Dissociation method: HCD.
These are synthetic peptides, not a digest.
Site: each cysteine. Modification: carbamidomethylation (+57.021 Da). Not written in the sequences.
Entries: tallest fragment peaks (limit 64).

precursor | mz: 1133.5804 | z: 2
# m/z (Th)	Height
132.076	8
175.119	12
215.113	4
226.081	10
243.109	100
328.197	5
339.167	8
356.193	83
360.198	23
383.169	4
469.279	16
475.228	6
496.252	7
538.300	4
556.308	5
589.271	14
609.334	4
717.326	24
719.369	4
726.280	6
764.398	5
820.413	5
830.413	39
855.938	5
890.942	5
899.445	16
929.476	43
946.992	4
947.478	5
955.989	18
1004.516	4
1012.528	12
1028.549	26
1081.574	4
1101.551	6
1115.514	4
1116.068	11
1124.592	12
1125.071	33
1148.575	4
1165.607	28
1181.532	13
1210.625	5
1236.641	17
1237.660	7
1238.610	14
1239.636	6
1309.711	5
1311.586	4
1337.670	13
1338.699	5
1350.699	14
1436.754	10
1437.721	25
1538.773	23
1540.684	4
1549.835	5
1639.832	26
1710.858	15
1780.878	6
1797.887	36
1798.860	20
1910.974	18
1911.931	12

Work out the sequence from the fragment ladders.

Since the precursor at m/z 1133.5804 has charge 2+, its neutral mass is 2265.146 Da.

y series | from C-terminus | start H2O + H+ (19.018):
y1 175.119: +156.101 = R
y3 360.198: +185.079 = a gap, perhaps A + N, or G + Q
y4 475.228: +115.030 = D
y5 589.271: +114.043 = N
y6 717.326: +128.055 = Q
y7 830.413: +113.087 = L/I
y8 929.476: +99.063 = V
y9 1028.549: +99.073 = V
y10 1165.607: +137.058 = H
y11 1236.641: +71.034 = A
y12 1350.699: +114.058 = N
y13 1437.721: +87.022 = S
y14 1538.773: +101.052 = T
y15 1639.832: +101.059 = T
y16 1710.858: +71.026 = A
y17 1797.887: +87.029 = S
y18 1910.974: +113.087 = L/I
MH+ minus the last y ion: 355.18 = a gap, left open

b ladder, starting at 1.007 for a proton, read from the N-terminus:
b2 243.109: +242.102 = a gap, perhaps N + Q
b3 356.193: +113.084 = L/I
b4 469.279: +113.086 = L/I
b5 556.308: +87.029 = S
b(n) 1101.551: +545.243 = a gap, left open
b(n) 1238.610: +137.059 = H
b(n) 1337.670: +99.060 = V
b(n) 1436.754: +99.084 = V
b(n) 1549.835: +113.081 = L/I

So far the sequence reads <242.102>LLSATTSNAHVVLQND<185.079>R, with masses in place of the unread parts. Read L as L or I.

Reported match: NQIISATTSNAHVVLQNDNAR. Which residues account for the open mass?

- NQ: calculated 242.102, observed 242.102
- NA: calculated 185.080, observed 185.079
Whole peptide: calculated 2265.146 Da, measured 2265.146.

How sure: 0.99
Assignments: 175.119 = y1, 215.113 = a2, 226.081 = b2-17, 243.109 = b2, 328.197 = a3, 339.167 = b3-17, 356.193 = b3, 360.198 = y3, 469.279 = b4, 475.228 = y4, 538.300 = b5-18, 556.308 = b5, 589.271 = y5, 609.334 = b6-18, 717.326 = y6, 719.369 = y13^2+, 820.413 = y15^2+, 830.413 = y7, 855.938 = y16^2+, 890.942 = y17-17^2+, 899.445 = y17^2+, 929.476 = y8, 946.992 = y18-18^2+, 947.478 = y18-17^2+, 955.989 = y18^2+, 1012.528 = y19^2+, 1028.549 = y9, 1101.551 = b11, 1124.592 = prec-18^2+, 1125.071 = prec-17^2+, 1148.575 = y10-17, 1165.607 = y10, 1210.625 = a12, 1236.641 = y11, 1238.610 = b12, 1337.670 = b13, 1350.699 = y12, 1436.754 = b14, 1437.721 = y13, 1538.773 = y14, 1549.835 = b15, 1639.832 = y15, 1710.858 = y16, 1780.878 = y17-17, 1797.887 = y17, 1910.974 = y18